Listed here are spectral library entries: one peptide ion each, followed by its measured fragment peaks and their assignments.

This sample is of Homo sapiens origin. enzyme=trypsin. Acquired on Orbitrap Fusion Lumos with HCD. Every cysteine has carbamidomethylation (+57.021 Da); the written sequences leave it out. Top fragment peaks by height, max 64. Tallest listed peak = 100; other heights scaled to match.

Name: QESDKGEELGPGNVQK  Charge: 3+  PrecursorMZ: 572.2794
BEGIN PEAKS
127.086 : 6
129.102 : 22 (y1-H2O)
130.085 : 9 (y1-NH3)
136.076 : 4
147.112 : 14 (y1)
166.788 : 4
175.118 : 4
213.507 : 4
230.112 : 7 (a2)
240.311 : 4
241.080 : 7 (b2-NH3)
257.161 : 6 (y2-H2O)
258.108 : 5 (b2)
258.144 : 6 (y2-NH3)
275.170 : 8 (y2)
321.682 : 51 (y6++)
350.192 : 18 (y7++)
374.241 : 6 (y3)
442.155 : 5 (b4-H2O)
443.185 : 10 (b8-H2O++)
446.665 : 5
485.725 : 6
489.279 : 5
494.730 : 5
495.229 : 6
500.224 : 7
505.737 : 5
514.265 : 6
528.236 : 6 (b10-H2O++)
530.794 : 6
536.778 : 5
539.775 : 18
540.030 : 9
540.278 : 26
542.765 : 6
545.298 : 16 (y5)
554.280 : 6
556.265 : 5
560.605 : 14
560.782 : 7
562.303 : 10
563.294 : 7
563.785 : 7
564.280 : 19 (y11++)
566.275 : 100 (precursor-H2O+++)
567.287 : 26
567.539 : 9
595.227 : 8
633.328 : 20
642.356 : 53 (y6)
665.348 : 6
699.377 : 72 (y7)
711.838 : 7
712.328 : 9
720.346 : 6
729.363 : 22 (y14++)
747.378 : 17
757.302 : 11 (b7-NH3)
758.295 : 6
793.885 : 10 (y15++)
812.460 : 13 (y8)
869.345 : 6
886.340 : 39 (b8-NH3)
1056.442 : 9 (b10-NH3)
END PEAKS
Match probability: 99%